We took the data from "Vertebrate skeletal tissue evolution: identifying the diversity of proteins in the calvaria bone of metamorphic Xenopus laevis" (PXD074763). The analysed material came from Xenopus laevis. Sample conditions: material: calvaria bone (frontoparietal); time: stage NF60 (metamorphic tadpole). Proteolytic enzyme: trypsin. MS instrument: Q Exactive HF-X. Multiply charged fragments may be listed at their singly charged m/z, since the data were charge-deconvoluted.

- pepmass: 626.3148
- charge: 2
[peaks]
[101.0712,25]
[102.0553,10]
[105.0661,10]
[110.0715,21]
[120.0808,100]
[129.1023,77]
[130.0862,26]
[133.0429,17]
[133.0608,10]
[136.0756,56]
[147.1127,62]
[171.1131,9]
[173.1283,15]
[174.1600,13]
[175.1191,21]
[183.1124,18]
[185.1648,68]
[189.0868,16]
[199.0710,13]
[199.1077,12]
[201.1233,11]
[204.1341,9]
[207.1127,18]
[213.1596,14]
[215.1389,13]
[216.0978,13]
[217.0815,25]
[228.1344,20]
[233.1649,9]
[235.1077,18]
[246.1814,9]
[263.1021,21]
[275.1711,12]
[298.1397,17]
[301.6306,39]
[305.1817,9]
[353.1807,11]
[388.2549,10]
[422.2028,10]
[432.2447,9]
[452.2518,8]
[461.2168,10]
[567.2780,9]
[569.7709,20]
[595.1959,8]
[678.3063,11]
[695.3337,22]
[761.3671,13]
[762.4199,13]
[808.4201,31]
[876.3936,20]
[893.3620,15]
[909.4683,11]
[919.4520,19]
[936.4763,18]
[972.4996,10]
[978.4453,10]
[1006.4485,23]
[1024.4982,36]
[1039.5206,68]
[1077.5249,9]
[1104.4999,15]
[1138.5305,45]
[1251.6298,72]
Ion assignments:
147.1127  y1 +K
204.1341  y2 +G
305.1817  y3 +T
452.2518  y4 +F
567.2780  y5 +D
695.3337  y6 +Q
808.4201  y7 +I
936.4763  y8 +Q
217.0815  b2 +DT
129.1023  y1-18
130.0862  y1-17
678.3063  y6-17
919.4520  y8-17
199.0710  b2-18
298.1397  b3-18
189.0868  a2
101.0712  immonium Q
120.0808  immonium F
Possible identities:
* DTVQIQDFTGK - confident
Formula: C54H86N14O20
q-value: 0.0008
Protein: Fibrinogen gamma chain (fgg.S, A0A1L8HLM6)
Residues: 164-174
Neutral mass: 1250.615 Da
Residues the ladder does not order: D1-T2